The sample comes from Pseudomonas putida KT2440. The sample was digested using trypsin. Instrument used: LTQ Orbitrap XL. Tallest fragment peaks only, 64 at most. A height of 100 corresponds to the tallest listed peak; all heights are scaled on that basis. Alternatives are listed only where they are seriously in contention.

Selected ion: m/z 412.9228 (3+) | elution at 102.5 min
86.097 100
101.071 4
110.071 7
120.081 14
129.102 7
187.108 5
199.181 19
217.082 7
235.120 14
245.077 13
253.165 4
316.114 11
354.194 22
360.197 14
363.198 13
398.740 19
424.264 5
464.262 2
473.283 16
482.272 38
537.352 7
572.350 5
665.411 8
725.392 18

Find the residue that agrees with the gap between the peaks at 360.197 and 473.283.
The gap is 113.086, which matches leucine or isoleucine (L/I), residue mass 113.084.

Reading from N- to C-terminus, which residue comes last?
That is arginine (R).

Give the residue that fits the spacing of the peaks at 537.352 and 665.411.
The gap equals 128.059 and corresponds to glutamine (Q), which has a residue mass of 128.059.

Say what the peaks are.
86.10 [imm. L/I], 101.07 [imm. Q], 360.20 [y3], 398.74 [y7-NH3 2+], 424.26 [b4], 473.28 [y4], 537.35 [b5], 572.35 [y5], 665.41 [b6]

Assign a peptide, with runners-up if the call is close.
ARPVLQVLGQR
Probability correct: 0.99
Other candidates: none

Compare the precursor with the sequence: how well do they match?
The theoretical value, m/z 412.9227, yields a relative error of +0.3 ppm.

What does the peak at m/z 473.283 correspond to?
Ion: y4. m/z: 473.283. Corresponds to the last 4 residues (LGQR), charge 1+.

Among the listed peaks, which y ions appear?
y3, y4 and y5.

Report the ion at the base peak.
Peak m/z 86.097 -> imm. L/I: the immonium ion of leucine or isoleucine.